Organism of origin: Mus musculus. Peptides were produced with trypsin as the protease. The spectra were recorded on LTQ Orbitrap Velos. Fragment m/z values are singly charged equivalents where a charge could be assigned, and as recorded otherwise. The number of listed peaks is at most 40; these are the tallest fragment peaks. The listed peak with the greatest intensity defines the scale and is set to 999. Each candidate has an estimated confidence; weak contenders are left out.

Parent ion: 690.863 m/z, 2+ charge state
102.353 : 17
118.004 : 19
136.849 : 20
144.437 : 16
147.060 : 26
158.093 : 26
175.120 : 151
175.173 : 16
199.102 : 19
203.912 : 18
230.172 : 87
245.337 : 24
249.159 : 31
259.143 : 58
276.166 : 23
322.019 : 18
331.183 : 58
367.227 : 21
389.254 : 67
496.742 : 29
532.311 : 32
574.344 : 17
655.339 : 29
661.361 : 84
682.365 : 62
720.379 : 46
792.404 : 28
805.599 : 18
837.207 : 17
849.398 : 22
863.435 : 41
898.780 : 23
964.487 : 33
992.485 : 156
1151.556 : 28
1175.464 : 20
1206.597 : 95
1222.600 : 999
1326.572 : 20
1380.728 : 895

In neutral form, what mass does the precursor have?
1379.711 Da. Working: subtract the proton mass 1.00728 from the m/z, then multiply by 2.

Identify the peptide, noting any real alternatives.
C(+71.04)K(+229.16)EMAELTR (0.99)

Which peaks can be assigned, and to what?
175.120	y1 +R
276.166	y2 +T
389.254	y3 +L
720.379	y6 +MAE
849.398	y7 +E
532.311	b2 +C(+71.04)K(+229.16)
661.361	b3 +E
792.404	b4 +M
863.435	b5 +A
992.485	b6 +E
496.742	b6(2+)
1206.597	b8 +LT
158.093	y1-NH3
259.143	y2-NH3
147.060	a1
964.487	a6
682.365	parent-NH3(2+)
1380.728	parent
230.172	whole tag

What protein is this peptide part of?
Spectrin beta chain, non-erythrocytic 1 (Sptbn1, Q62261), residues 831 to 839.

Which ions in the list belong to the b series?
b2, b3, b4, b5, b6 and b8.

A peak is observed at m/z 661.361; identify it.
m/z: 661.361 | Ion: b3 | Description: the first 3 residues (CKE), charge 1+

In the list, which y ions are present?
y1, y2, y3, y6 and y7.